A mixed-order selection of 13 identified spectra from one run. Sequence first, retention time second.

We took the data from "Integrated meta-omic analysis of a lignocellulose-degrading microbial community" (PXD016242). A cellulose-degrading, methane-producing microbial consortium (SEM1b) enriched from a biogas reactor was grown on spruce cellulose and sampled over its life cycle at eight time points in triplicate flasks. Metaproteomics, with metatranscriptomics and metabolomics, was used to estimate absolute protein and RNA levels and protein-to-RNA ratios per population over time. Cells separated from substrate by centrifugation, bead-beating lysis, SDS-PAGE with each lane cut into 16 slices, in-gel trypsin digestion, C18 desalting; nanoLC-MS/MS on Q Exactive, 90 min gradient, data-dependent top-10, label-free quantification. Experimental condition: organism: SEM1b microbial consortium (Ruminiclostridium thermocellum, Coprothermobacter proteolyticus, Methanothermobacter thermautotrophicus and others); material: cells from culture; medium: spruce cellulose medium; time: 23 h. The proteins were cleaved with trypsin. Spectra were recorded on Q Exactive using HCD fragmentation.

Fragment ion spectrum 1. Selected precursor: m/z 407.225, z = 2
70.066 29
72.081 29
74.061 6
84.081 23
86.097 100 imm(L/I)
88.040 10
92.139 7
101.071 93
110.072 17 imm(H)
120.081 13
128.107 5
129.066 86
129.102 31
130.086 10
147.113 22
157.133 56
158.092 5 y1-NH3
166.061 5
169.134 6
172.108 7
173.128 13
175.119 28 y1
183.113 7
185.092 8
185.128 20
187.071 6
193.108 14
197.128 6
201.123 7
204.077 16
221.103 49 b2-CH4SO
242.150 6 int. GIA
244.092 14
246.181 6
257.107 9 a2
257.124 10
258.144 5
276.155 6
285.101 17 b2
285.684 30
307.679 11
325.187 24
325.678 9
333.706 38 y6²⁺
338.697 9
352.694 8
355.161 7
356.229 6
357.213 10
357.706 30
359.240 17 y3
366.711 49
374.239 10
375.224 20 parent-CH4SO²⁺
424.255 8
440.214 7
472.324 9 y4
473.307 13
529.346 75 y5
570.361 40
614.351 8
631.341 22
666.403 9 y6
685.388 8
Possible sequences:
  M(+15.99)HGIALR (90%)
Another precursor seems to contribute: GADPVQVK/2 at m/z 407.23, with b2 129.066, y1 147.113, b3 244.092, y2 246.181, y3 374.239, b5 440.214, y4 473.307, y5 570.361, y6 685.388
Retention time: 14.4 min

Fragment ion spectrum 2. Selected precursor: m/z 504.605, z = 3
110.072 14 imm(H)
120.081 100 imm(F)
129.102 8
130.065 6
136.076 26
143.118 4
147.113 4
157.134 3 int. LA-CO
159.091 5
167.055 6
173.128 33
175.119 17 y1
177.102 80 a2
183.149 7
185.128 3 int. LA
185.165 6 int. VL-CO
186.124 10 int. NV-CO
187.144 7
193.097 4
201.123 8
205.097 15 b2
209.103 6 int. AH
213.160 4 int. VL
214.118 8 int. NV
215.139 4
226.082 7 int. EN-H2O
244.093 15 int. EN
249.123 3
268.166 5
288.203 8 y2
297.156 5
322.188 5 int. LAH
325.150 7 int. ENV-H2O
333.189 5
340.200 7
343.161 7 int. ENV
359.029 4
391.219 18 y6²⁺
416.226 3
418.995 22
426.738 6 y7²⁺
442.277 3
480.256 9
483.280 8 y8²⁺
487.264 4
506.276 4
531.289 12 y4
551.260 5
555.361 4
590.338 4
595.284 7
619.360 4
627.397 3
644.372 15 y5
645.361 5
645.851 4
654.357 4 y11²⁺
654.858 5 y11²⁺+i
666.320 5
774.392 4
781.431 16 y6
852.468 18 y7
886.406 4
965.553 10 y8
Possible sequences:
  GFENVLAHIENIR (99%)
Retention time: 44.7 min

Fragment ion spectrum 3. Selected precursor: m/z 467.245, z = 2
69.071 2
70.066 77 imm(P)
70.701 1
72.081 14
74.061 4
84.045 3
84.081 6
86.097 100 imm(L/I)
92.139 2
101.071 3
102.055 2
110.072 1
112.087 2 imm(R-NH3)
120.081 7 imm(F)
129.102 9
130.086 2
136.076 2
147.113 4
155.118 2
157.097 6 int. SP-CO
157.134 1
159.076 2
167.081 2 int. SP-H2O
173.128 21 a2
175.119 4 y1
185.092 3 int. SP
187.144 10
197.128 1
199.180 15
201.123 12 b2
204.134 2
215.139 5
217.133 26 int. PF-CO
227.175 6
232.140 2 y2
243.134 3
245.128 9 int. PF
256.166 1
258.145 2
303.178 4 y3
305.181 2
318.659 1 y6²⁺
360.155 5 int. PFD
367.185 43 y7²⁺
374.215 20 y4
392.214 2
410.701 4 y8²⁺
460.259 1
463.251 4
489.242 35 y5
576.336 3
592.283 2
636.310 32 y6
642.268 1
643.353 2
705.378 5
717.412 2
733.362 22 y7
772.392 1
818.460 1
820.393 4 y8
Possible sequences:
  ISPFDAAGR (99%)
Another precursor seems to contribute: LLEIASTGK/2 at m/z 466.28, with y1 147.113, y2 204.134, b2 227.175, y3 305.181, y4 392.214, y5 463.251, y6 576.336, y7 705.378, y8 818.460
Retention time: 25.2 min

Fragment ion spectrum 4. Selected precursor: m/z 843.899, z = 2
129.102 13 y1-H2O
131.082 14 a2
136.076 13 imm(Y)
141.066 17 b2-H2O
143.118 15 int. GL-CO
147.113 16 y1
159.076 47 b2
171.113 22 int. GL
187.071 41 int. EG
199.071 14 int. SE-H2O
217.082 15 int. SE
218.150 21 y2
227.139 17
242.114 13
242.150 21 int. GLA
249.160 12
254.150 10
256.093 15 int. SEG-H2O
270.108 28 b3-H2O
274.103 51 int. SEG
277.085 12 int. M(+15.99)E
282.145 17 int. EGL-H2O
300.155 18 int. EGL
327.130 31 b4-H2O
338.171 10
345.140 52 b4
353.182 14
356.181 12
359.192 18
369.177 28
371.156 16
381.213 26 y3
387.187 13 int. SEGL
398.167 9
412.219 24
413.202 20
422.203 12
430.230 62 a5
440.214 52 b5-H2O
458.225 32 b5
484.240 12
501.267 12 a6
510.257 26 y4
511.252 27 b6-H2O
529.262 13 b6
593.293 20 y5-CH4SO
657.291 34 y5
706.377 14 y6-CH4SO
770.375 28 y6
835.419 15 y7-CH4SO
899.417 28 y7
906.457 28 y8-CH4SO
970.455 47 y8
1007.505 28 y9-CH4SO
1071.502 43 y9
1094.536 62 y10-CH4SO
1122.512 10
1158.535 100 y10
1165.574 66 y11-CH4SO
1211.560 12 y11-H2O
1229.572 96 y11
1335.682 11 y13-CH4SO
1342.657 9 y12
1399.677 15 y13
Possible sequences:
  ASEGLASTAEIM(+15.99)EYAK (99%)
Retention time: 31.3 min

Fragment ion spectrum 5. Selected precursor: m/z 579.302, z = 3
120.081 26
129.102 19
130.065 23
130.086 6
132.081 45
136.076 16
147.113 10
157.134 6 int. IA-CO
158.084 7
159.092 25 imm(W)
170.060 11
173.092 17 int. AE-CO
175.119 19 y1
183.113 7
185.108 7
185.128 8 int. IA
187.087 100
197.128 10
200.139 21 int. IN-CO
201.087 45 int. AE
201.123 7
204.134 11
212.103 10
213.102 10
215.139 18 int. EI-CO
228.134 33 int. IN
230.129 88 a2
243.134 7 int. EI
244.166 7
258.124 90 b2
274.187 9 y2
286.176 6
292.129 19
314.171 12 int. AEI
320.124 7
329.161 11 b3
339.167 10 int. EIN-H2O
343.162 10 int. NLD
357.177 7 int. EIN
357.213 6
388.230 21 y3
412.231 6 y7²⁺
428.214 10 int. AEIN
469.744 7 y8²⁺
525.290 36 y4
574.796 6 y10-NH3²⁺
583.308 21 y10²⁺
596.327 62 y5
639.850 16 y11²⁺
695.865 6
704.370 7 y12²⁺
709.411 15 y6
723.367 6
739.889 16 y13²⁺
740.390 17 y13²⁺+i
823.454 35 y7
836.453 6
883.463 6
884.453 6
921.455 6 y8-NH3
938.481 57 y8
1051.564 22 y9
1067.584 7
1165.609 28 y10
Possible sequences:
  AWAEINLDNIAHNVR (99%)
Retention time: 40.8 min

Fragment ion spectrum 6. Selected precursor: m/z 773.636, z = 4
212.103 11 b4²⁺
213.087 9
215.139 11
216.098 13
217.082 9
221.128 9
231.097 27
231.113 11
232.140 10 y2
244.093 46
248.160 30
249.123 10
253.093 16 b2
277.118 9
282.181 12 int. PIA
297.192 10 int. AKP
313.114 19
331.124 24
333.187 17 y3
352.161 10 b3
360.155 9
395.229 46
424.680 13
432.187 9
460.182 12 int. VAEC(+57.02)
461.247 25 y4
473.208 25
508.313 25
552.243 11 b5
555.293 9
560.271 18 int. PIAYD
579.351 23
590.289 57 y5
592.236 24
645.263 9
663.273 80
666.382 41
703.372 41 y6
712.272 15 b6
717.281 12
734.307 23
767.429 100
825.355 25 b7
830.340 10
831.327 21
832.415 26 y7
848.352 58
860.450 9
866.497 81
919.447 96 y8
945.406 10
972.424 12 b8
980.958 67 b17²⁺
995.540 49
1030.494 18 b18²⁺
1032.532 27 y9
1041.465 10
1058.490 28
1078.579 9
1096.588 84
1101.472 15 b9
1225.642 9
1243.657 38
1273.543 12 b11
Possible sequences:
  HDVAEC(+57.02)IFETAKPIAYDVISEIEQTGR (99%)
Retention time: 68.6 min

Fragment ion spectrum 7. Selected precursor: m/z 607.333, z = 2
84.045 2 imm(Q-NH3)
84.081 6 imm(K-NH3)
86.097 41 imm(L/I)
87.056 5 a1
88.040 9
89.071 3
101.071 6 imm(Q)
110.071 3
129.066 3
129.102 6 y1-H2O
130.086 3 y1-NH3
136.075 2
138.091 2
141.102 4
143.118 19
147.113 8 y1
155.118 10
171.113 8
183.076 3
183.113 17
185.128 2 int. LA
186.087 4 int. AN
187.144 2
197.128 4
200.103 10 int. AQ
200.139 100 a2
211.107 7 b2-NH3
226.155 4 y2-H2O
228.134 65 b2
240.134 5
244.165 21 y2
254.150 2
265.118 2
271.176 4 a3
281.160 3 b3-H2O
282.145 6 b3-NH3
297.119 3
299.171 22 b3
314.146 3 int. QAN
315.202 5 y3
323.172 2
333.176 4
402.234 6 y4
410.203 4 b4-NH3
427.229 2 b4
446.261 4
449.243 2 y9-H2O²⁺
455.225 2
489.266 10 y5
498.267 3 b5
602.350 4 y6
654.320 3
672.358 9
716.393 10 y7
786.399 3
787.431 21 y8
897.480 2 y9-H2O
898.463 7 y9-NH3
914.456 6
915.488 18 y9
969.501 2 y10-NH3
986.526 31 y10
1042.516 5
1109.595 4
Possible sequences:
  NLAQANLSSAPK (99%)
Another precursor seems to contribute: GLGAGANPEIGEK/2 at m/z 606.82, with b2 171.113, y3 333.176, y4 446.261, y6 672.358, y7 786.399, y9 914.456, y11 1042.516
Retention time: 19.2 min

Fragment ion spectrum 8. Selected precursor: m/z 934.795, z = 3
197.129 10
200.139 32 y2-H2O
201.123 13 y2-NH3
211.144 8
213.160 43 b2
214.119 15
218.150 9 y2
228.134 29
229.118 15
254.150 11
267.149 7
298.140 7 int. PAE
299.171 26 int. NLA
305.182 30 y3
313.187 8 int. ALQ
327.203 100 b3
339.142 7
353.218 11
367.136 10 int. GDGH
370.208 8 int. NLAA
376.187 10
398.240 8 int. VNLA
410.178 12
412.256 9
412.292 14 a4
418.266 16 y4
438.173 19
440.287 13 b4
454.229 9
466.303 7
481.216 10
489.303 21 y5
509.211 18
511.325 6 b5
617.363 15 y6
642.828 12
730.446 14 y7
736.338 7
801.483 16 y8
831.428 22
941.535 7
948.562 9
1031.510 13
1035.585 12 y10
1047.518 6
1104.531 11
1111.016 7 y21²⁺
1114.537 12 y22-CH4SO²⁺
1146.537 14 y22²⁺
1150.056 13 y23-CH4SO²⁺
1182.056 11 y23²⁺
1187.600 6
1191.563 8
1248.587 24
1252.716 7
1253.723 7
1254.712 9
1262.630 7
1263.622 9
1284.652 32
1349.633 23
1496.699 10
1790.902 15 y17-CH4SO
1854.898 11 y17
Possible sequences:
  LVNLAAGDGHPAEIM(+15.99)DM(+15.99)SFALQALSAK (90%)
Retention time: 46.0 min

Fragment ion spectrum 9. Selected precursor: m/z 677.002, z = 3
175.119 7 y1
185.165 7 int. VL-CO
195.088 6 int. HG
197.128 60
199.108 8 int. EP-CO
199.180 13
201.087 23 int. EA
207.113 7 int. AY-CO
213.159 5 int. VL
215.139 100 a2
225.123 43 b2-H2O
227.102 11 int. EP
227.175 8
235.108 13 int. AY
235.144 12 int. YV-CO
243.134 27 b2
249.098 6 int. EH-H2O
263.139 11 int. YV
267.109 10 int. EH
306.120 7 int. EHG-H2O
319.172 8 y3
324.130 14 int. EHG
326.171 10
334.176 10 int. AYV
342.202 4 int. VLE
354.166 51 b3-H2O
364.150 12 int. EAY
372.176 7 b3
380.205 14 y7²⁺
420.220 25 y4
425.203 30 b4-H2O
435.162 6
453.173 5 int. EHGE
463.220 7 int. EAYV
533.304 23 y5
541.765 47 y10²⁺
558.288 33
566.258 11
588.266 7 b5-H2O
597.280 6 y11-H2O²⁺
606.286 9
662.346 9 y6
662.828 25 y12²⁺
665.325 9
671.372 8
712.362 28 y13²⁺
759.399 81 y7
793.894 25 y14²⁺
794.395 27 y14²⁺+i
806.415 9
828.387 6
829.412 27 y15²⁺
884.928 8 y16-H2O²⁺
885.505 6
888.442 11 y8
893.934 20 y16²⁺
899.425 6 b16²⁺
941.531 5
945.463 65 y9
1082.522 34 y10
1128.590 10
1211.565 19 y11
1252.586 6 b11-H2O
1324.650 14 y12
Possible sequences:
  ELEAYVLEHGEPEITSGR (99%)
Retention time: 35.5 min

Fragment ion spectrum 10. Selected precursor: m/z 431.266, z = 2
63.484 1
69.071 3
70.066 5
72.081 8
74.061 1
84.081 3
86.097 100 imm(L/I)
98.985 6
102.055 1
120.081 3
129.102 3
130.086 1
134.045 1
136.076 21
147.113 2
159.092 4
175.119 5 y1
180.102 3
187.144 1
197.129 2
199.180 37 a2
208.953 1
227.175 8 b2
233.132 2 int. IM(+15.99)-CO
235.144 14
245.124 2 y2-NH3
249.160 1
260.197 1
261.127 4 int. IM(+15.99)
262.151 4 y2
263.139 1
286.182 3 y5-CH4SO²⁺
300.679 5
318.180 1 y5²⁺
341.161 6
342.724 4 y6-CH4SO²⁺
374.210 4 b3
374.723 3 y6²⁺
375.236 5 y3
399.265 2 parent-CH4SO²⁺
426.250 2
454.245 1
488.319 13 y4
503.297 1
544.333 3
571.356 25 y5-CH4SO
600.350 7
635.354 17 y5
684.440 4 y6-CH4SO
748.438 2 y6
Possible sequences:
  IIM(+15.99)ILSR (99%)
Retention time: 29.7 min

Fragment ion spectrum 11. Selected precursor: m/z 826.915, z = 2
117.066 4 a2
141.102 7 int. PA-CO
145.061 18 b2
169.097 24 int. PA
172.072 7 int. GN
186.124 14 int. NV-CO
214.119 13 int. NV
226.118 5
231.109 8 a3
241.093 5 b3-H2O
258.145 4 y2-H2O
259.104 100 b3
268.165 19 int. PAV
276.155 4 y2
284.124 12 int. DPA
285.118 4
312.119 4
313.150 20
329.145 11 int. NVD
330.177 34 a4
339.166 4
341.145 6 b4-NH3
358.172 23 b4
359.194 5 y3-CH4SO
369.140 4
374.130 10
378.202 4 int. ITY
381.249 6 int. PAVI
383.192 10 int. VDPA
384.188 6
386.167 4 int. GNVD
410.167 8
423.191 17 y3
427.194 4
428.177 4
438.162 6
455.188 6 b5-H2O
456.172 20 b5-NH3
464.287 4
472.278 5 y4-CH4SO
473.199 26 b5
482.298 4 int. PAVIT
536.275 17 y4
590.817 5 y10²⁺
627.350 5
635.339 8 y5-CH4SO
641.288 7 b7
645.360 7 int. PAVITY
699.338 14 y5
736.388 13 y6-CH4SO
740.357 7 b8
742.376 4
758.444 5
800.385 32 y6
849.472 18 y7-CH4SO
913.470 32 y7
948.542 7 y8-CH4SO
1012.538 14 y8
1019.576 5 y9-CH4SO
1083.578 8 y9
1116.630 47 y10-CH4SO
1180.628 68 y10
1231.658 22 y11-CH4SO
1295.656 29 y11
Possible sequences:
  SGNVDPAVITYLM(+15.99)EK (99%)
Retention time: 41.4 min

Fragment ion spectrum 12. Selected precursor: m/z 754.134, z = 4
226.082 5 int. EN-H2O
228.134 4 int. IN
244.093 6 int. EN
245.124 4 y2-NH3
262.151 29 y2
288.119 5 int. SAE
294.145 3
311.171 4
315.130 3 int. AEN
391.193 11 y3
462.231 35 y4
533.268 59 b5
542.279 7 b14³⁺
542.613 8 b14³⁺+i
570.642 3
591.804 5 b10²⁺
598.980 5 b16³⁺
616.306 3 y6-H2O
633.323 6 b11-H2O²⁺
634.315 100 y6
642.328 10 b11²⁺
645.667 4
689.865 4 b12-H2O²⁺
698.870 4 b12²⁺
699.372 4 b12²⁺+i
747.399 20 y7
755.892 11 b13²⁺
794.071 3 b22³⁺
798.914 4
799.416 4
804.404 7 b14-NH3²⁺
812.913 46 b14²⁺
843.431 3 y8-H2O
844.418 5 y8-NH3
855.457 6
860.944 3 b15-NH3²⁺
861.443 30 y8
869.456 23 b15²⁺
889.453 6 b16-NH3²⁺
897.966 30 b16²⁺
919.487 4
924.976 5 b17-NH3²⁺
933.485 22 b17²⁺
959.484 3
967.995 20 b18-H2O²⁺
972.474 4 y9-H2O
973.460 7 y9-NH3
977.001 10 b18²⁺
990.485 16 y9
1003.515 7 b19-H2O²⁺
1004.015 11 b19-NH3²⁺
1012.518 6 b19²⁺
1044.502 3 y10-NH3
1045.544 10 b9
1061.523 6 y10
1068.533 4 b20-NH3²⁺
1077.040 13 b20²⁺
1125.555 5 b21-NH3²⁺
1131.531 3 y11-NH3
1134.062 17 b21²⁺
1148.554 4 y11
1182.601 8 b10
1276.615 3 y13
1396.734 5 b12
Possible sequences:
  LGAYQNRLEHTINNLGASAENLTAAESR (99%)
Retention time: 39.0 min

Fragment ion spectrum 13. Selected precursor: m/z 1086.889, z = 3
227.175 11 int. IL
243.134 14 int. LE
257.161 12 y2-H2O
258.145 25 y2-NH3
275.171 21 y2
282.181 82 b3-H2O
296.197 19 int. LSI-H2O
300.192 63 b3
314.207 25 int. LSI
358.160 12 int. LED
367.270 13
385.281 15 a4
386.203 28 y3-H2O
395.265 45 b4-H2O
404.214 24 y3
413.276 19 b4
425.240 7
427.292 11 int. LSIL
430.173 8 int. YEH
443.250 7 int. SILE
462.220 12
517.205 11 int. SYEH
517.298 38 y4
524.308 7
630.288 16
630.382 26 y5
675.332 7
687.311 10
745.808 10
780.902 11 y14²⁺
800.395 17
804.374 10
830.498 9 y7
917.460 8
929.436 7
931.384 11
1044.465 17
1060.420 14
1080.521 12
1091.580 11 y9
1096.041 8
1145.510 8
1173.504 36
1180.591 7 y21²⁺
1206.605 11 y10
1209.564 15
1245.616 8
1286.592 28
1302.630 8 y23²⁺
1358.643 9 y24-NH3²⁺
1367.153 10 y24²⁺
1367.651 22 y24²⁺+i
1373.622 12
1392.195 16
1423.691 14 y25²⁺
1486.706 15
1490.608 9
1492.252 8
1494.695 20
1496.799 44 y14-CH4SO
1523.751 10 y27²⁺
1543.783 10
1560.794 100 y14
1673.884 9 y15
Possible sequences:
  VLSILEDEGLSYEHIPSGIDNM(+15.99)SIIIEQK (99%)
Retention time: 53.9 min